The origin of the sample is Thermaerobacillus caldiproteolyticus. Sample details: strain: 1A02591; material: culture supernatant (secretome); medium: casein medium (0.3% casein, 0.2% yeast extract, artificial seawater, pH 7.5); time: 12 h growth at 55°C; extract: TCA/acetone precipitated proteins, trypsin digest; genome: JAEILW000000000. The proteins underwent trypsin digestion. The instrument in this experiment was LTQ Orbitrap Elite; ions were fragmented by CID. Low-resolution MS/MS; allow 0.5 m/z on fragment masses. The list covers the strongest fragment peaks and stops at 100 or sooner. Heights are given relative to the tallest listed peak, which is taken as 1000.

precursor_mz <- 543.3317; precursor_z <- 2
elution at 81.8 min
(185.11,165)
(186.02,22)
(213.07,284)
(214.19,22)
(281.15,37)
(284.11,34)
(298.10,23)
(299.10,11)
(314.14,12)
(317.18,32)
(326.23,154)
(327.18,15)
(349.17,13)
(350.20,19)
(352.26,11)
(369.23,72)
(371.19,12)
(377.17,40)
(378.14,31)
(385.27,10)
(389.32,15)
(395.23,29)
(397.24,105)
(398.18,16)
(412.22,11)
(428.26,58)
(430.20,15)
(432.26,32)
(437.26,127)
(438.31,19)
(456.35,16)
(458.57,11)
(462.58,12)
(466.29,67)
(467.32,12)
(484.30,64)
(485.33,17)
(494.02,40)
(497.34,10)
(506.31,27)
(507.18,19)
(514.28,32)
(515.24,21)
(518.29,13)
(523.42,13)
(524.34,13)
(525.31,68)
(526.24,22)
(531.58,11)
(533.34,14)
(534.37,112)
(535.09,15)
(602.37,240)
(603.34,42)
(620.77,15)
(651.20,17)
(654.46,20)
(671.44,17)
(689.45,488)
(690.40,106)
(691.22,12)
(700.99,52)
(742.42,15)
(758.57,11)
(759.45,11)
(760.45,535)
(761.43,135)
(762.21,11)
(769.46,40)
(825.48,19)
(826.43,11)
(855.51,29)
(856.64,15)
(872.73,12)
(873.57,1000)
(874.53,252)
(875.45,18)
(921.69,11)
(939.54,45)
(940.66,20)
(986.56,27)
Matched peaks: a2 (185.11) | b2 (213.07) | y3 (317.18) | b3 (326.23) | a4 (369.23) | b4 (397.24) | b4 iso1 (398.18) | y4 (432.26) | y9++ (437.26) | b5-H2O (466.29) | b5-H2O iso1 (467.32) | b5 (484.30) | b5 iso1 (485.33) | y10++ (494.02) | precursor-H2O++ (534.37) | y6 (602.37) | y6 iso1 (603.34) | y7 (689.45) | y7 iso1 (690.40) | y8 (760.45) | y8 iso1 (761.43) | b8 (769.46) | y9-H2O (855.51) | y9-H2O iso1 (856.64) | y9 (873.57) | y9 iso1 (874.53) | b10 (939.54) | b10 iso1 (940.66) | y10 (986.56)
Proposed sequence: VLLASGLDGIK, confident
Modifications: none
Chemical formula: C49H88N12O15
Calculated monoisotopic mass: 1084.6492 Da
Mass error: -0.3 ppm
Explained intensity: 81%
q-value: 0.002
Source protein: Glutamine synthetase (HNR31_003263, A0A7W0C079)
Protein positions: 349-359
Protein's organism: Thermaerobacillus caldiproteolyticus